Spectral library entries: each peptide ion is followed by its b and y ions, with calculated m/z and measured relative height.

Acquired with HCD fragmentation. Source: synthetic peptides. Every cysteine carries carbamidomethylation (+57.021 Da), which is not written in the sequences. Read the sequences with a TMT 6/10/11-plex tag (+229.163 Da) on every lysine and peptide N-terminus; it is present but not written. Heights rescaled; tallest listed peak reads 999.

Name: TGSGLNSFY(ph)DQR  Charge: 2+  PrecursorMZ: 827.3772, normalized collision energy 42
175.119 210 y(1)
303.178 999 y(2)
331.218 100 b(1)
388.239 50 b(2)
418.204 20 y(3)
475.271 70 b(3)
532.293 130 b(4)
645.377 80 b(5)
759.420 90 b(6)
846.452 60 b(7)
895.335 20 y(6)
993.520 20 b(8)

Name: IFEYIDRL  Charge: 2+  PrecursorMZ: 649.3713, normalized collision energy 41
288.203 629 y(2)
343.254 370 b(1)
490.323 220 b(2)
583.824 70 b(7)^2+
619.365 999 b(3)
679.377 260 y(5)
782.429 699 b(4)
808.420 100 y(6)
895.513 90 b(5)
955.488 430 y(7)
1010.540 490 b(6)

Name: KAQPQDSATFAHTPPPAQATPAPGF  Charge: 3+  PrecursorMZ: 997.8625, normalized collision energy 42
166.086 50 y(1)
223.108 120 y(2)
320.160 999 y(3)
329.736 20 b(2)^2+
391.198 60 y(4)
393.766 120 b(3)^2+
488.250 20 y(5)
506.321 30 b(5)^2+
563.835 250 b(6)^2+
587.428 230 b(1)
607.351 130 b(7)^2+
642.869 120 b(8)^2+
658.465 130 b(2)
693.393 250 b(9)^2+
766.927 110 b(10)^2+
786.524 330 b(3)
802.446 150 b(11)^2+
870.975 30 b(12)^2+
921.499 20 b(13)^2+
1011.635 30 b(5)
1126.662 130 b(6)
1213.694 40 b(7)
1284.731 30 b(8)
1385.779 30 b(9)
1532.847 20 b(10)
1603.884 30 b(11)

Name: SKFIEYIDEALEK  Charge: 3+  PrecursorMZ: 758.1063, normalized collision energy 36
317.202 39 b(1)
337.734 59 b(2)^2+
376.276 470 y(1)
411.268 215 b(3)^2+
467.810 235 b(4)^2+
505.318 509 y(2)
532.331 999 b(5)^2+
613.863 823 b(6)^2+
618.402 431 y(3)
670.405 294 b(7)^2+
674.460 39 b(2)
689.440 372 y(4)
727.918 842 b(8)^2+
792.440 490 b(9)^2+
818.482 294 y(5)
821.529 59 b(3)
827.958 294 b(10)^2+
884.500 59 b(11)^2+
933.509 529 y(6)
949.022 59 b(12)^2+
978.558 20 y(12)^2+
1046.593 176 y(7)
1063.655 176 b(5)
1209.656 137 y(8)
1226.719 118 b(6)
1338.699 78 y(9)
1451.783 20 y(10)
1454.830 39 b(8)
1583.872 20 b(9)

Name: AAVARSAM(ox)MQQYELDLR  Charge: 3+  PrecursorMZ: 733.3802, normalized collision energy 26
175.119 140 y(1)
288.203 999 y(2)
301.207 40 b(1)
349.729 30 b(5)^2+
372.244 30 b(2)
403.230 20 y(3)
471.313 50 b(3)
502.281 10 b(8)^2+
516.314 40 y(4)
542.350 30 b(4)
631.831 20 b(10)^2+
645.357 20 y(5)
695.860 40 b(11)^2+
777.392 20 b(12)^2+
808.420 50 y(6)
841.913 60 b(13)^2+
898.455 10 b(14)^2+
936.479 40 y(7)
949.467 10 y(16)^2+
955.969 170 b(15)^2+
1012.511 20 b(16)^2+
1064.537 30 y(8)
1195.578 30 y(9)

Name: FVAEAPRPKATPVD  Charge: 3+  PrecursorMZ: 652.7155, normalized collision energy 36
233.113 50 y(2)
330.166 350 y(3)
377.239 300 b(1)
431.214 50 y(4)
476.307 300 b(2)
500.793 150 b(7)^2+
547.344 250 b(3)
605.361 100 y(9)^2+
640.880 999 y(10)^2+
676.387 699 b(4)
705.401 50 y(11)^2+
740.920 150 y(12)^2+
747.424 400 b(5)
790.454 350 y(13)^2+
813.990 100 b(11)^2+
956.561 150 y(7)